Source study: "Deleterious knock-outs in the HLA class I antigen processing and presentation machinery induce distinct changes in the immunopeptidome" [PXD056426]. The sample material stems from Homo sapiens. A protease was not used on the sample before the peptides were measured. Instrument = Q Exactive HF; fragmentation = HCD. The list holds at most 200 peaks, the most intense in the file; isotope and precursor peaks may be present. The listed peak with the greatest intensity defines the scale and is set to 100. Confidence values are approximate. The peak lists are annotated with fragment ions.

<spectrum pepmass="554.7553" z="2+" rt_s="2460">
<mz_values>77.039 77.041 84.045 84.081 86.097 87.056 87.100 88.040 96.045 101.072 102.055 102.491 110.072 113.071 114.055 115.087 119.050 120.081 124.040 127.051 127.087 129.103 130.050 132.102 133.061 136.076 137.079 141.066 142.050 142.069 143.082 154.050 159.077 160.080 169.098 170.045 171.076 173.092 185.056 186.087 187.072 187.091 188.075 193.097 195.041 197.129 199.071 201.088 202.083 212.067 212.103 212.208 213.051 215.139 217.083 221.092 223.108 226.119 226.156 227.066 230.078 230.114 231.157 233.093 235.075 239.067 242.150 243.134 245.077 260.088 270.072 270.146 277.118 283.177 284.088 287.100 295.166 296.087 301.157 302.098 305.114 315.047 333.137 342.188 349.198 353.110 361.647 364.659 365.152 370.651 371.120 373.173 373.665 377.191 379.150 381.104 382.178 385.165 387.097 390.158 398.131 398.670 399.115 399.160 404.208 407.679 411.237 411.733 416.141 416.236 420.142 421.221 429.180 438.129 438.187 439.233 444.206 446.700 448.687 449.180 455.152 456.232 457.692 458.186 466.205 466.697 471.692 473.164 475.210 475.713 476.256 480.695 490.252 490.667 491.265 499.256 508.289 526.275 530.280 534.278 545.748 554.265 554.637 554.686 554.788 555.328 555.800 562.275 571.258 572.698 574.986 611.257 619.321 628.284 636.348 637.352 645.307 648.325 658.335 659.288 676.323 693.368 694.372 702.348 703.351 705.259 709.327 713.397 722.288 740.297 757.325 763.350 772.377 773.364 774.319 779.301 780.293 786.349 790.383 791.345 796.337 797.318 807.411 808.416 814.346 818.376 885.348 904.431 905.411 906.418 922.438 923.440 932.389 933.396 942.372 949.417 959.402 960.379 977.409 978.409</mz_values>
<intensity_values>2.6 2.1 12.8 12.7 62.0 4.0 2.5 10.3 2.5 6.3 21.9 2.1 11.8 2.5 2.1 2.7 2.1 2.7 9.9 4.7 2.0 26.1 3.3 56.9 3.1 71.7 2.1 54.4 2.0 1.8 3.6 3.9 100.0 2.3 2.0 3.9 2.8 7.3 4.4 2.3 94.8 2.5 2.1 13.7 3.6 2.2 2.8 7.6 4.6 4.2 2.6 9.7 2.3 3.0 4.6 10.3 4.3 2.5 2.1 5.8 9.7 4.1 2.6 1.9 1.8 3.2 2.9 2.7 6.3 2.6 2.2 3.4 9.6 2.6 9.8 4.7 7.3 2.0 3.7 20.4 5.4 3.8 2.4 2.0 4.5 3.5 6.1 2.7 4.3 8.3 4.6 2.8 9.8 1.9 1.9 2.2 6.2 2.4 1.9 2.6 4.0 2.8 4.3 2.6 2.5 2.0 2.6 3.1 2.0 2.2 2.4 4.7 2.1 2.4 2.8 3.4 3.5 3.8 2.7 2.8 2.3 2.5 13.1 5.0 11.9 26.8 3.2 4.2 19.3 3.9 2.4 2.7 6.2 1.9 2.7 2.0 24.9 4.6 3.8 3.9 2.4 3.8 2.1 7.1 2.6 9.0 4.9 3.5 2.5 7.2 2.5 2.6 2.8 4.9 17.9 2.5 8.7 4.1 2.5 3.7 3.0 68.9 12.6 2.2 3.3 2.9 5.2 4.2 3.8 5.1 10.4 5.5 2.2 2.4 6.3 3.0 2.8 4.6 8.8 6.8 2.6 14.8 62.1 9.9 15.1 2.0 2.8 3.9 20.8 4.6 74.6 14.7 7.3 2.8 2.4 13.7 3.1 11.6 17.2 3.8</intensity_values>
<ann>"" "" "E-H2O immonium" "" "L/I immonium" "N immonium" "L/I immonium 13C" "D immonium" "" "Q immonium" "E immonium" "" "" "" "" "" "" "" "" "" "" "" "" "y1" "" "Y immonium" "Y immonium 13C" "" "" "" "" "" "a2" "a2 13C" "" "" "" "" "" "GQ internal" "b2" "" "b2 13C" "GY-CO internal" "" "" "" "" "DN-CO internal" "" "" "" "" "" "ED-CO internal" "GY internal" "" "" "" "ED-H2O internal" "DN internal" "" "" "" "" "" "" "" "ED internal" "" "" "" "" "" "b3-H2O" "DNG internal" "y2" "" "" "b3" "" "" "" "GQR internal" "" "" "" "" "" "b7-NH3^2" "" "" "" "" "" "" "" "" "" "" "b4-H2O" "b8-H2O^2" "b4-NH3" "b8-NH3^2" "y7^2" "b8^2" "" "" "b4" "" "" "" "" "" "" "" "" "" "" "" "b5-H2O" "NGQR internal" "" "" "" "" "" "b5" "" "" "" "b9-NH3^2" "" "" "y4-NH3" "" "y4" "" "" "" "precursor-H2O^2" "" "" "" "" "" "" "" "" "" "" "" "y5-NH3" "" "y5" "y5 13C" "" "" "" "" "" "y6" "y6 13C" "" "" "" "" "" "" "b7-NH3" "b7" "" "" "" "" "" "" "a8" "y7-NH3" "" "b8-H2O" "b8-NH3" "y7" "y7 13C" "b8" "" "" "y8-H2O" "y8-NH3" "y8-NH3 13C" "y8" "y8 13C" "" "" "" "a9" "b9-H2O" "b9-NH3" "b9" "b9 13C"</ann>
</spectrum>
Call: GEDNGQRGYL (prob. 99%)
Chemical formula: C45H69N15O18
Matched intensity: 62%
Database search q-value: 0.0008